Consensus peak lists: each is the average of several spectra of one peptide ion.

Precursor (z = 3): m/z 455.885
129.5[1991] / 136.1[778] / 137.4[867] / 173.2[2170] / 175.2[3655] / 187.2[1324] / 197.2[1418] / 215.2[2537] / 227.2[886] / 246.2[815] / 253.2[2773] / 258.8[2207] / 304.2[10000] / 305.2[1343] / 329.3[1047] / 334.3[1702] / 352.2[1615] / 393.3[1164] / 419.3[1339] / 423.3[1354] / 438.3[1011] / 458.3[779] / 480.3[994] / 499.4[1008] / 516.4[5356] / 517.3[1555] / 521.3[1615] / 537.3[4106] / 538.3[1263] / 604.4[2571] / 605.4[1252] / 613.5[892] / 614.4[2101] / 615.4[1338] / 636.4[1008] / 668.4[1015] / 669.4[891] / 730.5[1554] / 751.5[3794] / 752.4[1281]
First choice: HDVAGGVDVPDER (confidence 99%)
Formula: C56H88N18O22 | Theoretical neutral mass: 1364.6321 Da | Share of listed intensity explained: 61% | Stretches of unproven order: H1-D2
Identified fragments: y2 304.2, y4 516.4, b6 537.3, b8 751.5, y1 175.2, b2 253.2, y4++ 258.8, b3-H2O 334.3, b3 352.2, y4 13C 517.3, y6 730.5, b4 423.3, y3 419.3, y5 615.4, b8 13C 752.4, b6 13C 538.3, b7 636.4, b5 480.3

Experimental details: Taxonomy: Zea mays. Peptide fragmentation: HCD. MS2 resolution: low (0.5 m/z tolerance).